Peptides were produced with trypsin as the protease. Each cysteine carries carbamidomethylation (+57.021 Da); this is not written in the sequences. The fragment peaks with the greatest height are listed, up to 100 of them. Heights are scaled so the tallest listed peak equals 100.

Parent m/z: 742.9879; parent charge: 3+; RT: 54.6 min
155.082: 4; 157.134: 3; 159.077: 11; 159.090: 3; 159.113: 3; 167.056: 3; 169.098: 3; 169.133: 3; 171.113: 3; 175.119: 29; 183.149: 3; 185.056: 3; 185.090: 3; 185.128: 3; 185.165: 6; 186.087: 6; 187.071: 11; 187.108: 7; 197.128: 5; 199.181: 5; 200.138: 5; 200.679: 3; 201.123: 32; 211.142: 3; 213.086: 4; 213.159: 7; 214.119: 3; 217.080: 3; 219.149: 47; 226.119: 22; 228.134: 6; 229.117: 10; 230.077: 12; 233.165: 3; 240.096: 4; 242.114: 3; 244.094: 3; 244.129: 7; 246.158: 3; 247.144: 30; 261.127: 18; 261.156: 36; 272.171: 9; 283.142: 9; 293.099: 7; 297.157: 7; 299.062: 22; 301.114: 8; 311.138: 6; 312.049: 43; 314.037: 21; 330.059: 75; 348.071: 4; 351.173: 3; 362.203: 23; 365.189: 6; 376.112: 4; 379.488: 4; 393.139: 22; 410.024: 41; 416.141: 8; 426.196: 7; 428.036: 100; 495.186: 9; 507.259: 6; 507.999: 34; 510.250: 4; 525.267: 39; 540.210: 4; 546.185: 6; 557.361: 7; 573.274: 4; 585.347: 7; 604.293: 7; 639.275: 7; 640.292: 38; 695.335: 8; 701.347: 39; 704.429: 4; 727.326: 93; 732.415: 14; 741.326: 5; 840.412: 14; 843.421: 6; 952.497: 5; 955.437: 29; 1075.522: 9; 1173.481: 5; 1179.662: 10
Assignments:
* 261.16 = y(2)
* 362.20 = y(3)
* 525.27 = y(4)
* 640.29 = y(5)
* 727.33 = y(6)
* 840.41 = y(7)
* 955.44 = y(8)
* 247.14 = b(2)
* 639.28 = b(5)
* 244.13 = y(2)-NH3
* 507.26 = y(4)-H2O
* 219.15 = a(2)
* 301.11 = internal DAN
* 393.14 = internal YND
* 416.14 = internal DAND
* 540.21 = internal FYND
Candidates, best first:
1) VFYNDFDANDADLSDYTNK	99%
Modifications: none; Formula: C98H135N23O37; Theoretical neutral mass: 2225.9389 Da; Precursor error: +1.3 ppm; Intensity explained: 34%; Bonds covered: 9 of 18; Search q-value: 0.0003; Precursor neutral mass: 2225.942 Da; Residues whose order the peaks leave open: V1-F2, Y3-D5, F6-A11, N18-K19